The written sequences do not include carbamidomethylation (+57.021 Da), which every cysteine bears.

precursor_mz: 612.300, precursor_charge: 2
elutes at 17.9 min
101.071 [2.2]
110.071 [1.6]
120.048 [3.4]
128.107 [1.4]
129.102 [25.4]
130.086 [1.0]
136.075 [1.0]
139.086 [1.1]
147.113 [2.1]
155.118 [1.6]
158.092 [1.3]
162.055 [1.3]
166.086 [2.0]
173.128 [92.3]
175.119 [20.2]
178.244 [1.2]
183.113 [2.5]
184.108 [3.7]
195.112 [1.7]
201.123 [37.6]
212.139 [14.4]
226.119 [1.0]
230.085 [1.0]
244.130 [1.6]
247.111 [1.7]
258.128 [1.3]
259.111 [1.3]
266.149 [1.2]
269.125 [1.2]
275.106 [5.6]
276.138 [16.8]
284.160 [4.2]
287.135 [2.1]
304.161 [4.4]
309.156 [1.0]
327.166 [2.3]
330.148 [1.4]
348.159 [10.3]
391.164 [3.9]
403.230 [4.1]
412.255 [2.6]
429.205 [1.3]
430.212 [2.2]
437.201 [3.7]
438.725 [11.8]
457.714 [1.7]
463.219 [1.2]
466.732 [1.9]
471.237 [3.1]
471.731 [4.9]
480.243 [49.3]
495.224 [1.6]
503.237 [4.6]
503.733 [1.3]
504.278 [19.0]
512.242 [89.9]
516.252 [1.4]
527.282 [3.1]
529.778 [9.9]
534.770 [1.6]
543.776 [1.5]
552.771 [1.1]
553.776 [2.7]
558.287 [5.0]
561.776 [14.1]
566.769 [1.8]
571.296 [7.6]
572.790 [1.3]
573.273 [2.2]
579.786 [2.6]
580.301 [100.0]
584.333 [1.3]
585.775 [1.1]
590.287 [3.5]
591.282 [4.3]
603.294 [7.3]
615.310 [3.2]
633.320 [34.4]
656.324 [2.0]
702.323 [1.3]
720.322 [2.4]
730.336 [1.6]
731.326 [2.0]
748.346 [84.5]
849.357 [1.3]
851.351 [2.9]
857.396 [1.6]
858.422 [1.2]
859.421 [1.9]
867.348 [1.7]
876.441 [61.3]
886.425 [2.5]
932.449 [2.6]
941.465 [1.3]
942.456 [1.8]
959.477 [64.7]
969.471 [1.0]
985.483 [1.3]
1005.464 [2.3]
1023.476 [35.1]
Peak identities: 175.119: y1 +R | 304.161: y2 +E | 403.230: y3 +V | 504.278: y4 +T | 633.320: y5 +E | 748.346: y6 +D | 876.441: y7 +K | 438.725: y7++ | 1023.476: y8 +M(+15.99) | 512.242: y8++ | 561.776: y9++ +V | 201.123: b2 +TV | 348.159: b3 +M(+15.99) | 591.282: b5 +KD | 720.322: b6 +E | 158.092: y1-NH3 | 287.135: y2-NH3 | 615.310: y5-H2O | 730.336: y6-H2O | 731.326: y6-NH3 | 859.421: y7-NH3 | 430.212: y7-NH3++ | 959.477: y8-CH4SO | 1005.464: y8-H2O | 480.243: y8-CH4SO++ | 503.237: y8-H2O++ | 503.733: y8-NH3++ | 529.778: y9-CH4SO++ | 552.771: y9-H2O++ | 183.113: b2-H2O | 284.160: b3-CH4SO | 330.148: b3-H2O | 412.255: b4-CH4SO | 527.282: b5-CH4SO | 573.273: b5-H2O | 656.324: b6-CH4SO | 985.483: b9-CH4SO | 173.128: a2 | 580.301: p-CH4SO++ | 603.294: p-H2O++ | 244.130: int KD | 247.111: int VM(+15.99) | 276.138: int M(+15.99)K | 391.164: int M(+15.99)KD
Top candidate: TVM(+15.99)KDETVER
ID confidence: 0.99
Modifications: oxidation on M3
Intensity explained: 84%
Bond coverage: 9 of 9
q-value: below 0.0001
Organism: Prevotella intermedia
Stretches of unproven order: none

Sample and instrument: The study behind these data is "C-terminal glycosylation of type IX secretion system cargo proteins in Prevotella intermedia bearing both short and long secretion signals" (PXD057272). The sample was obtained from Prevotella intermedia ATCC 25611 = DSM 20706. Conditions of this sample: strain: ATCC 25611; medium: brain-heart infusion and tryptic soy broth with hemin, vitamin K and cysteine; time: 24 h growth. Protease used: trypsin. Note that the instrument was Orbitrap Fusion Lumos.